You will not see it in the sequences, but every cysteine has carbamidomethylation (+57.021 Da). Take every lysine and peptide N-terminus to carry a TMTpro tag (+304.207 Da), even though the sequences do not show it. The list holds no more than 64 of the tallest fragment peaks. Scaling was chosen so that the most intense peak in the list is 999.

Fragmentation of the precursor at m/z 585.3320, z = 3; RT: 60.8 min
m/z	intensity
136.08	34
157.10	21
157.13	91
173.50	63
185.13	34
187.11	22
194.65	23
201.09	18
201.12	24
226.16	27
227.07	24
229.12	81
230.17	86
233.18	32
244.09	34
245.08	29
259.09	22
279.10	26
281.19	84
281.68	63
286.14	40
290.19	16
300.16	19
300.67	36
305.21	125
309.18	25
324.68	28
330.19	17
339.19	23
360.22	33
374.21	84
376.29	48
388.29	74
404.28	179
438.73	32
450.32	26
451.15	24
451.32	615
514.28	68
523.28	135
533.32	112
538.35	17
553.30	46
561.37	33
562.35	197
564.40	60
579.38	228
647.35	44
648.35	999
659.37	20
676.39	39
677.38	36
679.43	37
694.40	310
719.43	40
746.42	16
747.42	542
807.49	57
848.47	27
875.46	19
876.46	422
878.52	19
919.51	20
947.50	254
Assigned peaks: 451.32 (y1 +K) | 226.16 (y1 2+) | 579.38 (y2 +Q) | 290.19 (y2 2+) | 694.40 (y3 +D) | 807.49 (y4 +L) | 878.52 (y5 +A) | 404.28 (b1 +V) | 533.32 (b2 +E) | 648.35 (b3 +D) | 747.42 (b4 +V) | 876.46 (b5 +E) | 947.50 (b6 +A) | 561.37 (y2-H2O) | 562.35 (y2-NH3) | 281.68 (y2-NH3 2+) | 676.39 (y3-H2O) | 677.38 (y3-NH3) | 339.19 (y3-NH3 2+) | 376.29 (a1) | 719.43 (a4) | 848.47 (a5) | 919.51 (a6) | 157.13 (internal-AL-CO) | 185.13 (internal-AL) | 201.09 (internal-EA) | 201.12 (internal-VE-CO) | 227.07 (internal-ED-H2O) | 229.12 (internal-VE) | 244.09 (internal-DQ) | 245.08 (internal-ED) | 300.16 (internal-VEA) | 305.21 (cleaved tag)
Best match: VEDVEALDQK
Estimated confidence: near certain
Modified residues: only the fixed ones
Molecular formula: C64[13C]14H130N14[15N]4O26
Calculated monoisotopic mass: 1752.9755 Da
Bond coverage: 9 of 9
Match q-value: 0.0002
Species: Rattus norvegicus
Neutral mass: 1752.974 Da

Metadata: Sample from Rattus norvegicus. Sample conditions: material: whole brain. Digestion was done with trypsin. The mass spectrometer used was Orbitrap Fusion, with HCD as the fragmentation method.